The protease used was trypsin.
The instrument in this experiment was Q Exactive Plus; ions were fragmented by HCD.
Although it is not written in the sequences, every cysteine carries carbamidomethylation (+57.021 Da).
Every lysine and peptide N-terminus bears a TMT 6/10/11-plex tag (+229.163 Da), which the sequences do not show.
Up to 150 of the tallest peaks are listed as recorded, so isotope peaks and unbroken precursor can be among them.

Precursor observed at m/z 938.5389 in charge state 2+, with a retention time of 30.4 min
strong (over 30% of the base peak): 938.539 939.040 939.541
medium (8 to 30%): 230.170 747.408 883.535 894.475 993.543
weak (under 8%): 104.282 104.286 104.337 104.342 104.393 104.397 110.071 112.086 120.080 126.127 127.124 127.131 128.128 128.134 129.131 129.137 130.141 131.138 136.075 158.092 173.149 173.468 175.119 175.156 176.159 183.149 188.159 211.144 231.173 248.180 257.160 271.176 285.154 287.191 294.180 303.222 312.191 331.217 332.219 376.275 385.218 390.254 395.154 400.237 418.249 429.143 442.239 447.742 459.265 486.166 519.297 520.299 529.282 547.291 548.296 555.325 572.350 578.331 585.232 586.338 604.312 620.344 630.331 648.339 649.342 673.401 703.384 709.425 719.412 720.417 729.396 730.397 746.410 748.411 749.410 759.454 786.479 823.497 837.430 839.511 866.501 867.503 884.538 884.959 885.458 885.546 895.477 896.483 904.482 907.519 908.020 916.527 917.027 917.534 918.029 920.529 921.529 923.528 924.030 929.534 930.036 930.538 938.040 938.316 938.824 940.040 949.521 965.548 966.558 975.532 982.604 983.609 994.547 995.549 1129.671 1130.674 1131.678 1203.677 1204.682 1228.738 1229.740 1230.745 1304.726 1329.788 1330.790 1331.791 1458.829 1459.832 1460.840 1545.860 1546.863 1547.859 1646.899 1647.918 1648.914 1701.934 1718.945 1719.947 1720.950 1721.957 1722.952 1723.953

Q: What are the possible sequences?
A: TSETVFVPLTIGGGIR
Certainty: 99%
Lower-ranked matches: none found

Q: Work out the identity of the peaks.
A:
* 175.12 = y1
* 459.27 = y5
* 572.35 = y6
* 673.40 = y7
* 786.48 = y8
* 883.54 = y9
* 982.60 = y10
* 1129.67 = y11
* 1228.74 = y12
* 1329.79 = y13
* 1458.83 = y14
* 1545.86 = y15
* 331.22 = b1
* 418.25 = b2
* 547.29 = b3
* 648.34 = b4
* 747.41 = b5
* 894.48 = b6
* 993.54 = b7
* 1203.68 = b9
* 1304.73 = b10
* 158.09 = y1-NH3
* 271.18 = y2-NH3
* 385.22 = y4-NH3
* 442.24 = y5-NH3
* 555.33 = y6-NH3
* 866.50 = y9-NH3
* 400.24 = b2-H2O
* 529.28 = b3-H2O
* 630.33 = b4-H2O
* 729.40 = b5-H2O
* 975.53 = b7-H2O
* 303.22 = a1
* 390.25 = a2
* 519.30 = a3
* 620.34 = a4
* 719.41 = a5
* 965.55 = a7
* 929.53 = precursor-H2O²⁺
* 938.54 = precursor²⁺
* 183.15 = int(PL-CO)
* 211.14 = int(PL)
* 285.15 = int(IGGG)
* 294.18 = int(PLT-H2O)
* 312.19 = int(PLT)
* 112.09 = imm. R-NH3
* 120.08 = imm. F
* 230.17 = tag ion
* 126.13 = reporter ion
* 127.12 = reporter ion
* 127.13 = reporter ion
* 128.13 = reporter ion
* 128.13 = reporter ion
* 129.13 = reporter ion
* 129.14 = reporter ion
* 130.14 = reporter ion
* 131.14 = reporter ion
* 231.17 = tag ion M+1
* 332.22 = b1 M+1
* 520.30 = a3 M+1
* 548.30 = b3 M+1
* 649.34 = b4 M+1
* 720.42 = a5 M+1
* 730.40 = b5-H2O M+1
* 748.41 = b5 M+1
* 749.41 = b5 M+2
* 867.50 = y9-NH3 M+1
* 884.54 = y9 M+1
* 885.55 = y9 M+2
* 895.48 = b6 M+1
* 896.48 = b6 M+2
* 930.04 = precursor-H2O²⁺ M+1
* 930.54 = precursor-H2O²⁺ M+2
* 939.04 = precursor²⁺ M+1
* 939.54 = precursor²⁺ M+2
* 940.04 = precursor²⁺ M+3
* 966.56 = a7 M+1
* 983.61 = y10 M+1
* 994.55 = b7 M+1
* 995.55 = b7 M+2
* 1130.67 = y11 M+1
* 1131.68 = y11 M+2
* 1204.68 = b9 M+1
* 1229.74 = y12 M+1
* 1230.75 = y12 M+2
* 1330.79 = y13 M+1
* 1331.79 = y13 M+2
* 1459.83 = y14 M+1
* 1460.84 = y14 M+2
* 1546.86 = y15 M+1
* 1547.86 = y15 M+2

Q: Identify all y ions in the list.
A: y1, y5, y6, y7, y8, y9, y10, y11, y12, y13, y14 and y15.

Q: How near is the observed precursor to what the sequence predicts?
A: Referenced to the computed m/z of 938.5407, the error is -1.9 ppm.